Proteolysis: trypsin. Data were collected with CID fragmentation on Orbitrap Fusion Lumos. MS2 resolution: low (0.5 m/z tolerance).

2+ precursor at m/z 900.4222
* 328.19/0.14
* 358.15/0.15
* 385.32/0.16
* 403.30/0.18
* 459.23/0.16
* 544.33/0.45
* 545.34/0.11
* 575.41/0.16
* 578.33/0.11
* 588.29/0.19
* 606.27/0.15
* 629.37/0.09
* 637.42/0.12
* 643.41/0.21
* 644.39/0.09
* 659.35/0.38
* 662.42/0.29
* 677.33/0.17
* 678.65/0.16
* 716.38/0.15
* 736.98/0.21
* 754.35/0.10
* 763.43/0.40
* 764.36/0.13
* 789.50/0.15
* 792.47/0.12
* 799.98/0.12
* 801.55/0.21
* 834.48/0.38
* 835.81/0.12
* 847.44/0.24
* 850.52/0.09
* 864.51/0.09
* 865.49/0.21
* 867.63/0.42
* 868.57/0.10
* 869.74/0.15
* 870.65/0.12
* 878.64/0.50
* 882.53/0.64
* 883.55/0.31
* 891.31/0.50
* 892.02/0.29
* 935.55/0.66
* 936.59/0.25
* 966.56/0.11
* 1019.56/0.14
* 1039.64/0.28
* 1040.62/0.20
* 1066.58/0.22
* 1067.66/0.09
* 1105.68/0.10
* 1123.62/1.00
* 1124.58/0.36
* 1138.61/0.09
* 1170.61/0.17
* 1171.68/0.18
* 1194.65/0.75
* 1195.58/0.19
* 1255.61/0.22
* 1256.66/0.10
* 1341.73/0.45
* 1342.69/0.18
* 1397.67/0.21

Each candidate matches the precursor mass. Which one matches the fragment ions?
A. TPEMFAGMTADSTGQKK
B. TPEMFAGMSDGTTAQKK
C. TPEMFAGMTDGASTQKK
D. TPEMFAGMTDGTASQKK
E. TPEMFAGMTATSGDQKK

Option E, TPEMFAGMTATSGDQKK. Matches (b and y ions) = 17 for A, 17 for B, 18 for C, 18 for D and 20 for E.

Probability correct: 0.99
Ions assigned: {"b3+": 328.19, "y3-H2O+": 385.32, "y3+": 403.30, "b4+": 459.23, "y5+": 575.41, "a5+": 578.33, "b5-H2O+": 588.29, "b5+": 606.27, "b6-H2O+": 659.35, "y6+": 662.42, "b6+": 677.33, "b7-H2O+": 716.38, "y14++": 736.98, "y7+": 763.43, "y7+ iso1": 764.36, "y15++": 801.55, "y8+": 834.48, "b8-H2O+": 847.44, "b8+": 865.49, "precursor-H2O++": 891.31, "y9+": 935.55, "y9+ iso1": 936.59, "b9+": 966.56, "b10-H2O+": 1019.56, "y10+": 1066.58, "y10+ iso1": 1067.66, "y11+": 1123.62, "y11+ iso1": 1124.58, "b11+": 1138.61, "y12+": 1194.65, "y12+ iso1": 1195.58, "y13+": 1341.73, "y13+ iso1": 1342.69, "b14+": 1397.67}